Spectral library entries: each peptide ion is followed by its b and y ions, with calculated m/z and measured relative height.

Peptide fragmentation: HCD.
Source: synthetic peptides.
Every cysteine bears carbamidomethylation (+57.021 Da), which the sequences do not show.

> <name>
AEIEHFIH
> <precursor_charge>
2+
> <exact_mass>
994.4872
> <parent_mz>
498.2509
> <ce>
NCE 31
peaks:
(156.077, 999) (y1)
(201.087, 759) (b2)
(269.161, 290) (y2)
(277.148, 200) (y4 2+)
(314.171, 80) (b3)
(341.669, 90) (y5 2+)
(398.211, 609) (y6 2+)
(416.229, 310) (y3)
(443.214, 20) (b4)
(462.732, 130) (y7 2+)
(553.288, 450) (y4)
(580.273, 150) (b5)
(682.331, 420) (y5)
(727.341, 250) (b6)
(795.415, 370) (y6)
(840.425, 120) (b7)
(924.457, 40) (y7)
//

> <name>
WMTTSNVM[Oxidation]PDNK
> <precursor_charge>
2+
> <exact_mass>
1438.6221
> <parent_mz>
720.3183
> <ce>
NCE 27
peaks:
(147.113, 60) (y1)
(261.156, 240) (y2)
(318.127, 390) (b2)
(376.183, 30) (y3)
(419.175, 160) (b3)
(473.235, 979) (y4)
(511.235, 10) (y9 2+)
(561.758, 40) (y10 2+)
(620.271, 290) (y5)
(719.339, 120) (y6)
(820.366, 40) (b7)
(833.382, 170) (y7)
(920.414, 310) (y8)
(967.401, 50) (b8)
(1021.462, 340) (y9)
(1122.510, 999) (y10)
(1179.481, 20) (b10)
(1253.550, 150) (y11)
//

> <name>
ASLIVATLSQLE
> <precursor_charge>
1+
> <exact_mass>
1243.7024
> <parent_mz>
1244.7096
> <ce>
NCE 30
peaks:
(148.060, 80) (y1)
(261.145, 130) (y2)
(272.160, 380) (b3)
(385.245, 999) (b4)
(476.235, 70) (y4)
(484.313, 549) (b5)
(555.350, 320) (b6)
(656.398, 380) (b7)
(690.367, 70) (y6)
(769.482, 220) (b8)
(856.514, 130) (b9)
//

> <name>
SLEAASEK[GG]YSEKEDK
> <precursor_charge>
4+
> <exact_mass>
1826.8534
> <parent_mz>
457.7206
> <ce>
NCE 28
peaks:
(147.113, 140) (y1)
(201.123, 569) (b2)
(262.140, 230) (y2)
(330.166, 130) (b3)
(368.180, 80) (y6 2+)
(391.182, 40) (y3)
(401.203, 110) (b4)
(449.711, 220) (y7 2+)
(452.881, 200) (y10 3+)
(472.240, 40) (b5)
(476.560, 240) (y11 3+)
(500.239, 130) (y12 3+)
(519.277, 100) (y4)
(543.253, 40) (y13 3+)
(570.780, 509) (y8 2+)
(580.948, 40) (y14 3+)
(635.302, 330) (y9 2+)
(648.320, 80) (y5)
(678.818, 999) (y10 2+)
(714.336, 679) (y11 2+)
(735.352, 240) (y6)
(749.855, 420) (y12 2+)
(814.376, 100) (y13 2+)
(898.415, 140) (y7)
//

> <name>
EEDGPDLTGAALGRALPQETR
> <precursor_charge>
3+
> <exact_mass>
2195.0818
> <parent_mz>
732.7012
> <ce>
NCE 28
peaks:
(175.119, 20) (y1)
(259.092, 70) (b2)
(276.167, 80) (y2)
(315.664, 10) (y5 2+)
(374.119, 10) (b3)
(514.286, 50) (y9 2+)
(570.828, 40) (y10 2+)
(606.346, 80) (y11 2+)
(630.321, 90) (y5)
(641.865, 70) (y12 2+)
(670.376, 569) (y13 2+)
(720.900, 999) (y14 2+)
(777.442, 370) (y15 2+)
(814.442, 10) (y7)
(834.955, 170) (y16 2+)
(883.481, 360) (y17 2+)
(911.992, 320) (y18 2+)
(969.506, 360) (y19 2+)
//

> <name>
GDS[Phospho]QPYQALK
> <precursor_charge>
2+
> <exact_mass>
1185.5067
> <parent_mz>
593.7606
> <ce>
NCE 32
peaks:
(147.113, 180) (y1)
(173.056, 110) (b2)
(260.197, 70) (y2)
(331.234, 110) (y3)
(340.054, 20) (b3)
(360.208, 110) (y6 2+)
(459.293, 70) (y4)
(622.356, 100) (y5)
(719.409, 999) (y6)
(1014.466, 10) (y8)
//

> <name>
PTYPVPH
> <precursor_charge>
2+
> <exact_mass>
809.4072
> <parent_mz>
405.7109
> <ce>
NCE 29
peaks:
(156.077, 230) (y1)
(199.108, 160) (b2)
(253.130, 999) (y2)
(362.171, 40) (b3)
(449.251, 180) (y4)
(612.314, 120) (y5)
//

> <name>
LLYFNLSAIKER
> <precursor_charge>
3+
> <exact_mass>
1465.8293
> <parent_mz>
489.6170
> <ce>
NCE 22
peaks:
(227.175, 210) (b2)
(390.239, 10) (b3)
(465.772, 50) (y8 2+)
(539.306, 170) (y9 2+)
(620.838, 999) (y10 2+)
(677.380, 130) (y11 2+)
(703.410, 20) (y6)
//